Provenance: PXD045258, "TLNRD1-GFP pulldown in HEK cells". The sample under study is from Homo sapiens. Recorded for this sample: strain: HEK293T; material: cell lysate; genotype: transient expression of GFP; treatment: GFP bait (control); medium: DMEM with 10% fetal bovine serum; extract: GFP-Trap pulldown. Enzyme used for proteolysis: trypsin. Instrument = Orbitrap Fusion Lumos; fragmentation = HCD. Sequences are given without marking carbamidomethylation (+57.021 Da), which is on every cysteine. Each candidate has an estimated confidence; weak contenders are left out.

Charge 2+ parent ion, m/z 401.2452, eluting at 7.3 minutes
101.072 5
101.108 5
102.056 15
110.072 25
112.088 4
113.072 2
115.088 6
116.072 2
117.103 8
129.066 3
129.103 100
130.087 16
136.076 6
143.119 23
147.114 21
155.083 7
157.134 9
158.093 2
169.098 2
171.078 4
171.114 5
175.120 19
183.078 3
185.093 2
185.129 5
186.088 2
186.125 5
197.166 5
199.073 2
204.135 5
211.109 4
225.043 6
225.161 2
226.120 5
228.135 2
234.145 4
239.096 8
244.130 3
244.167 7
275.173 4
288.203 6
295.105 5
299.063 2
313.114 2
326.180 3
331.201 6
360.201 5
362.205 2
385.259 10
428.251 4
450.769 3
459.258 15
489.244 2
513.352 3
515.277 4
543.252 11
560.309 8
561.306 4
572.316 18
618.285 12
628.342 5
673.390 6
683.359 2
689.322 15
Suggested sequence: KLTPSAGK - 99%
PTMs: none | Calculated monoisotopic mass: 800.4756 Da | Error: +0.3 ppm | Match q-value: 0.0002 | Taxon: Homo sapiens | Observed mass: 800.476 Da | Residues whose order the peaks leave open: none
Peak annotations: 101.11 a1, 129.10 y1-H2O, 130.09 y1-NH3, 147.11 y1, 186.13 y2-H2O, 204.14 y2, 225.16 b2-NH3, 275.17 y3, 362.21 y4, 459.26 y5, 560.31 y6, 673.39 y7